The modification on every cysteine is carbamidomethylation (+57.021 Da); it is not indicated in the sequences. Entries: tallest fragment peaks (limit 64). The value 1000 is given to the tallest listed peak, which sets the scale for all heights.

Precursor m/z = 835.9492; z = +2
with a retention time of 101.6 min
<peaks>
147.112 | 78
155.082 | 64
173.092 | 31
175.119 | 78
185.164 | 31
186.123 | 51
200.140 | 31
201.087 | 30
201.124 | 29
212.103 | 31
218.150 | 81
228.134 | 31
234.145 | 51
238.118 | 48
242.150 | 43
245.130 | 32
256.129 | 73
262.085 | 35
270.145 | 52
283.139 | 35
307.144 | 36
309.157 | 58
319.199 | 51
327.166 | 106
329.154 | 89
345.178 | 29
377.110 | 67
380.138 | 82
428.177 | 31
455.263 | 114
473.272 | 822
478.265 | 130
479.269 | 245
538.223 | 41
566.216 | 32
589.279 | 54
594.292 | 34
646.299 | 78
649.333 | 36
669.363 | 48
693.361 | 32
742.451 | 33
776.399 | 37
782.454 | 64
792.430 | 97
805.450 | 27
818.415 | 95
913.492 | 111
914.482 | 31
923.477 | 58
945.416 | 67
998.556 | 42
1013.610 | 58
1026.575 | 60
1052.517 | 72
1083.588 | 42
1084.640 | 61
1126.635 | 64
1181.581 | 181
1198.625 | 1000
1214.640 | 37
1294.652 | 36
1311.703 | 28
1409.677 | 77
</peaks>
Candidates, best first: {"RGDINLLMLGDPGTAK": 0.99}
Mods: none
Theoretical neutral mass: 1669.8821 Da
Bond coverage: 10 of 15
Protein match: DNA replication licensing factor MCM5 (MCM5, P33992)
Residues whose order the peaks leave open: R1-D3, I4-L6, P12-G13
Labelled peaks:
- y1, 147.112
- int. PG, 155.082
- int. TA, 173.092
- y2-H2O, 200.140
- y2-NH3, 201.124
- y2, 218.150
- int. IN, 228.134
- int. PGT-H2O, 238.118
- int. LM, 245.130
- int. PGT, 256.129
- y3, 319.199
- int. PGTA, 327.166
- b3, 329.154
- y5-H2O, 455.263
- y5, 473.272
- b6, 669.363
- b7, 782.454
- b8, 913.492
- b9, 1026.575
- b10, 1083.588
- b11-NH3, 1181.581
- b11, 1198.625

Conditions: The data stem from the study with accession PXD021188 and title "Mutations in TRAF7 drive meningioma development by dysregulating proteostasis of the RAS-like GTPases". The biological material was derived from Homo sapiens. The sample: material: primary meningeal cells; extract: tryptic digest, total proteome. Proteolysis was carried out with trypsin. Measured on Q Exactive HF.